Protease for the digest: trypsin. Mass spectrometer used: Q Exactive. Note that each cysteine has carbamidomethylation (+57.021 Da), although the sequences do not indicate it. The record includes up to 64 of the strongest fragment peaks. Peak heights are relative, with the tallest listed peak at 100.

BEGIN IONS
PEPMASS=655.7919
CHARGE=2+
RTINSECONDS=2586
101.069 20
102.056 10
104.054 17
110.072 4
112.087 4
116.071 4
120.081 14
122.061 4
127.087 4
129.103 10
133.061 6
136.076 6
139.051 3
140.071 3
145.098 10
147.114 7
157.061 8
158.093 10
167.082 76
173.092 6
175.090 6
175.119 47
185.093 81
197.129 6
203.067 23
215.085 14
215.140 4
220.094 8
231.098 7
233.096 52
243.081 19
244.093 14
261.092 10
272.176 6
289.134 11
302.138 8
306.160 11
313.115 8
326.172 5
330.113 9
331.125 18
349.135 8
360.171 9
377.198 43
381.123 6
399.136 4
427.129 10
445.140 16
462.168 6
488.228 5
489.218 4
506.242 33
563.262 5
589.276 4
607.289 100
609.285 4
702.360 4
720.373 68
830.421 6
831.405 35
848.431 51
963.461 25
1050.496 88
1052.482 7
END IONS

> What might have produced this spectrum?
EMSDQLTEAMR - 0.99

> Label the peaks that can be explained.
607.289 is y5; 1050.496 is y9; 720.373 is y6; 233.096 is a2; 848.431 is y7; 175.119 is y1; 377.198 is y3; 831.405 is y7-NH3; 506.242 is y4; 963.461 is y8; 203.067 is SD internal; 243.081 is b2-H2O; 331.125 is SDQ internal; 104.054 is imm M; 445.140 is b4-H2O; 244.093 is DQ internal; 289.134 is y2-NH3; 306.160 is y2; 102.056 is a1; 261.092 is b2; 158.093 is y1-NH3; 360.171 is y3-NH3; 330.113 is b3-H2O; 302.138 is TEA internal; 313.115 is SDQ-H2O internal; 231.098 is TE internal; 830.421 is y7-H2O; 462.168 is MSDQ internal; 197.129 is LT-H2O internal; 488.228 is y4-H2O; 702.360 is y6-H2O; 215.140 is LT internal; 112.087 is imm R-NH3; 589.276 is y5-H2O; 489.218 is y4-NH3

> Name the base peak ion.
What appears at m/z 607.289 is y5, namely the last 5 residues (TEAMR), charge 1+.

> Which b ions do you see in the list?
b2.

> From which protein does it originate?
Methyl-accepting chemotaxis protein (HMPREF9195_02195, A0AA87NPN1, Treponema medium), residues 598 to 608.